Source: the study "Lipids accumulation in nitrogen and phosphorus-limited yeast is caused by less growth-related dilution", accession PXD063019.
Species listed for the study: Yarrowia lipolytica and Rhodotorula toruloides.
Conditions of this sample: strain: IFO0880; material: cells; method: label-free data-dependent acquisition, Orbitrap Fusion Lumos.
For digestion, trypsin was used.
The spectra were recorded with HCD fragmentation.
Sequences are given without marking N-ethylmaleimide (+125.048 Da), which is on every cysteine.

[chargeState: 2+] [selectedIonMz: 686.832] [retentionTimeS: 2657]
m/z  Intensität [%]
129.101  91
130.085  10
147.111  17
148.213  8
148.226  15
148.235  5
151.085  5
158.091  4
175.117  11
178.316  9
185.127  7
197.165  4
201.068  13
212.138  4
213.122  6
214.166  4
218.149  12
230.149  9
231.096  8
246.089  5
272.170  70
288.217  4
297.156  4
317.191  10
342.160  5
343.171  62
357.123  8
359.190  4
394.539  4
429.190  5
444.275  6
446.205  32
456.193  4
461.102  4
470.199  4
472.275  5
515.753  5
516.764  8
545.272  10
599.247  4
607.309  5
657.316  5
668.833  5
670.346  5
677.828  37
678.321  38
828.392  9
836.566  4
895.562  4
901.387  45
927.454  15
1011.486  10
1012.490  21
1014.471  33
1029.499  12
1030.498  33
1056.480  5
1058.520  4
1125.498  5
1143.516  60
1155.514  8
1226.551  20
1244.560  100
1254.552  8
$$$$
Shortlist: {"KTEICQVCAK": 0.99}
Formula: C58H97N15O19S2
Share of listed intensity explained: 60%
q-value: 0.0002
Order taken from the database: C5-Q6
Peak identities: 1244.560 [y9]; 129.101 [y1-H2O]; 1143.516 [y8]; 901.387 [y6]; 678.321 [parent-NH3 2+]; 677.828 [parent-H2O 2+]; 1014.471 [y7]; 446.205 [y3]; 1226.551 [b9]; 147.111 [y1]; 927.454 [b7]; 218.149 [y2]; 545.272 [y4]; 130.085 [y1-NH3]; 828.392 [b6]; 230.149 [b2]; 231.096 [internal-TE]; 1155.514 [b8]; 357.123 [internal-CQ]; 213.122 [b2-NH3]; 472.275 [b4]; 1125.498 [y8-H2O]; 599.247 [internal-EICQ]; 212.138 [b2-H2O]; 359.190 [b3]; 456.193 [internal-CQV]